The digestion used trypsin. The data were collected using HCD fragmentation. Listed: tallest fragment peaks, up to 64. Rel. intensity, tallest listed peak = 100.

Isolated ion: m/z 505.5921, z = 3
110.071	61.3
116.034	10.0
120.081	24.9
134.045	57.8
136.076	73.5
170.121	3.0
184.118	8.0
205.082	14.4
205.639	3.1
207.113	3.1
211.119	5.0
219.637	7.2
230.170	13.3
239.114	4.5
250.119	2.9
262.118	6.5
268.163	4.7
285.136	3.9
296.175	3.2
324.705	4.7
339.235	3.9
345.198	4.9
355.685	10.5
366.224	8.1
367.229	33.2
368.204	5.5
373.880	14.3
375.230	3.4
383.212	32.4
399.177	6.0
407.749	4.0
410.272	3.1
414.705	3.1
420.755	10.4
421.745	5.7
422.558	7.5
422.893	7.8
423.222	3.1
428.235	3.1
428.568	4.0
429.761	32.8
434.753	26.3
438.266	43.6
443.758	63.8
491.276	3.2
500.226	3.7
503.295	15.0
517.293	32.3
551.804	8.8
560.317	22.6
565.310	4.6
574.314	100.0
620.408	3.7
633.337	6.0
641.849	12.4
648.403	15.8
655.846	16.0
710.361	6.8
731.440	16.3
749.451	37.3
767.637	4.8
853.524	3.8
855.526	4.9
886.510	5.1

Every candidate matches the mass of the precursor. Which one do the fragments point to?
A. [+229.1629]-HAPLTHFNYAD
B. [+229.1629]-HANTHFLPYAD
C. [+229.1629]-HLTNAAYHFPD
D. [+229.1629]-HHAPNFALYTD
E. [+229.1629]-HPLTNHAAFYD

The answer is A. The number of matched b and y ions is 16 for A, 8 for B, 3 for C, 3 for D and 3 for E.

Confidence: 0.99
Fragment matches: y1 = 134.045 | y2 = 205.082 | b1 = 367.229 | b1^2 = 184.118 | b2 = 438.266 | b2^2 = 219.637 | b3^2 = 268.163 | b4 = 648.403 | b4^2 = 324.705 | b5 = 749.451 | b5^2 = 375.230 | b6 = 886.510 | b6^2 = 443.758 | b7^2 = 517.293 | b8^2 = 574.314 | b9^2 = 655.846 | y1-H2O = 116.034 | b5-H2O = 731.440 | b5-H2O^2 = 366.224 | b6-H2O^2 = 434.753 | b8-H2O^2 = 565.310 | a1 = 339.235 | a2 = 410.272 | a4 = 620.408 | TH-CO internal = 211.119 | TH internal = 239.114 | FN internal = 262.118 | HF internal = 285.136 | HFN internal = 399.177 | THFN internal = 500.226 | PLTHFN internal = 710.361 | H immonium = 110.071 | F immonium = 120.081 | Y immonium = 136.076 | whole tag = 230.170